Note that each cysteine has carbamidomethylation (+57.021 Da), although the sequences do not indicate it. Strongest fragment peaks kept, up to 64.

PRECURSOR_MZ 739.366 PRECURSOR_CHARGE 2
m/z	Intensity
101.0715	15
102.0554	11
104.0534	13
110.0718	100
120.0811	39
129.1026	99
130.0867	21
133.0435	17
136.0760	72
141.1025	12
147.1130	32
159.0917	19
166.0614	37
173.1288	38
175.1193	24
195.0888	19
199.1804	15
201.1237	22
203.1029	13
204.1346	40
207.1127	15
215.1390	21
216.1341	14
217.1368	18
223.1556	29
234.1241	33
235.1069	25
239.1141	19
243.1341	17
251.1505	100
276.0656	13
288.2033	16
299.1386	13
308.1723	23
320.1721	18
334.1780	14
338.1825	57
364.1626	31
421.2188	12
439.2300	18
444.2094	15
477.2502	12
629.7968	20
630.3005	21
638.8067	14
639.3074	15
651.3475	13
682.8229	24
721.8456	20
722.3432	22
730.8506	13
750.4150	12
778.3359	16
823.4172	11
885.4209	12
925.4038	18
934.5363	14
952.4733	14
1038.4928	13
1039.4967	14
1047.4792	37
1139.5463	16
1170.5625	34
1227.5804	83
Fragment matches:
immonium E	102.0554
immonium H	110.0718
immonium Y	136.0760
immonium W	159.0917
y1	175.1193
a2	223.1556
b2	251.1505
b3	308.1723
y2-H2O	320.1721
y2	338.1825
y11++	682.8229
p-NH3++	730.8506
y6	823.4172
y9	1170.5625
y10	1227.5804
Plausible peptides:
- LHGPSYWGLEYR: confident
PTMs: none; Formula: C70H96N18O18; Matched intensity: 38%; Cleavages seen: 6 of 11; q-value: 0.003; Measured neutral mass: 1476.717 Da; Cleavage: one end was not made by the enzyme

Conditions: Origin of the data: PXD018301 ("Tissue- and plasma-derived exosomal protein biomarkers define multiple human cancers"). Species in the dataset: Homo sapiens and Mus musculus. The sample: strain: AsPC-1 (pancreatic cancer cell line); material: exosomes from cell culture supernatant; extract: sequential ultracentrifugation, tryptic digest. Proteins were digested with trypsin. Note that fragmentation was by HCD.